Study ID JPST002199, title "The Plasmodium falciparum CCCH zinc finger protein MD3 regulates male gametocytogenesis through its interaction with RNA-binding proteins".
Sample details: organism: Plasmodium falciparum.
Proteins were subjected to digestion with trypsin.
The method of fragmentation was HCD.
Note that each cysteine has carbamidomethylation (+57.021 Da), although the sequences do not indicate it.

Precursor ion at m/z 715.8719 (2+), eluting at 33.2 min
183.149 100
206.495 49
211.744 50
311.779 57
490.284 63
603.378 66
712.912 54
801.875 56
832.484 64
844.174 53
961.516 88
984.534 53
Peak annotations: y4 490.284; y5 603.378; y7 832.484; y8 961.516
Rank 1: DGSPLETQITELK
Probability: 90%
Mods: none; Precursor mass error: -0.6 ppm; Share of listed intensity explained: 37%; Bond coverage: 4 of 12; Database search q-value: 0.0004; Precursor neutral mass: 1429.729 Da